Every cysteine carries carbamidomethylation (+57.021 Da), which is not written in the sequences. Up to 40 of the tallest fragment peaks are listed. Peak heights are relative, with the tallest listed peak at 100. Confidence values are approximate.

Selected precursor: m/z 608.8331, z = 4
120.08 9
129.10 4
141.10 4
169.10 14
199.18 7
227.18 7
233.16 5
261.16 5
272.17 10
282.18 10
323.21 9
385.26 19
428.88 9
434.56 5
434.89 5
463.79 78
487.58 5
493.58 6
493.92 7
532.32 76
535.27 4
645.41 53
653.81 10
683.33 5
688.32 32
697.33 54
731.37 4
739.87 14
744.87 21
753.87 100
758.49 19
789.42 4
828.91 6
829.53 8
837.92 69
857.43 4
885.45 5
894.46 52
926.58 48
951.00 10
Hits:
  SYRKQEPSLGCSIPAILFLPR	fairly high
Modified residues: only the fixed ones
Formula: C110H178N30O30S
Bonds covered: 9 of 20
Neutral mass: 2431.303 Da
Residues whose order the peaks leave open: S1-C11, P20-R21
Annotation: 120.08 imm(F); 141.10 int. PA-CO; 169.10 int. PA; 199.18 int. IL-CO; 227.18 int. IL; 233.16 int. LF-CO; 261.16 int. LF; 272.17 y2+; 282.18 int. IPA; 323.21 y5++; 385.26 y3+; 463.79 y8++; 532.32 y4+; 535.27 b14+++; 645.41 y5+; 653.81 b11++; 688.32 b12-H2O++; 697.33 b12++; 744.87 b13-H2O++; 753.87 b13++; 758.49 y6+; 828.91 b15-H2O++; 829.53 y7+; 837.92 b15++; 885.45 b16-H2O++; 894.46 b16++; 926.58 y8+; 951.00 b17++

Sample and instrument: Conditions of this sample: run type: standard. MS2 fragmentation method: HCD. No biological sample was used; the peptides were synthesised.